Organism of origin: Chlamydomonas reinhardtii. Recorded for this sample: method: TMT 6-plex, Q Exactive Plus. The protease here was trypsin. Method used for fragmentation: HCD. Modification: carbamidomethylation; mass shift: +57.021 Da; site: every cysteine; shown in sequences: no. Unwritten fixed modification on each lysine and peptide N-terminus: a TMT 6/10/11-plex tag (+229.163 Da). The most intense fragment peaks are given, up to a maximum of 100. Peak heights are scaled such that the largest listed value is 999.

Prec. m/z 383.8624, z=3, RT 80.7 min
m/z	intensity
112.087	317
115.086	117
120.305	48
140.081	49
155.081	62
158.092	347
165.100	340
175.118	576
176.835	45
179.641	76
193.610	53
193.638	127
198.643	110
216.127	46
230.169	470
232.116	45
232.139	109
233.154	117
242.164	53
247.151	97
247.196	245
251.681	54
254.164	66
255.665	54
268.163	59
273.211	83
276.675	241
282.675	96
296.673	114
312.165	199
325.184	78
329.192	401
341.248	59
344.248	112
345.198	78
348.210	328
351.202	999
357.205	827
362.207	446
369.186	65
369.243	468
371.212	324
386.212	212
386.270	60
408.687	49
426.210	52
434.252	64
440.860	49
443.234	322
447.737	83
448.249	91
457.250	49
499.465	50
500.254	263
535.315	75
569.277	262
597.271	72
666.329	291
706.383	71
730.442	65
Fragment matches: 112.087 (imm(R-NH3)), 155.081 (int GP), 158.092 (y1-NH3), 165.100 (y3²⁺), 175.118 (y1), 193.610 (y4²⁺), 193.638 (b1²⁺), 230.169 (intact tag), 232.139 (y2), 242.164 (b2²⁺), 276.675 (b3-H3PO4²⁺), 312.165 (y3-NH3), 329.192 (y3), 351.202 (precursor-H3PO4³⁺), 362.207 (b6-H3PO4²⁺), 369.186 (y4-NH3), 386.212 (y4), 386.270 (b1), 426.210 (y5-NH3), 443.234 (y5), 500.254 (y6), 569.277 (y7-H3PO4), 666.329 (y8-H3PO4)
Leading candidate: RPS[+79.9663]GGGPGR (confidence 0.99)
Modifications: phosphorylation on S3 | Monoisotopic mass: 1148.5655 Da | Share of listed intensity explained: 58% | Protein: Flagellar associated protein (CHLRE_03g191800v5, A0A2K3DYF5) | Location: 6-14 | Precursor neutral mass: 1148.565 Da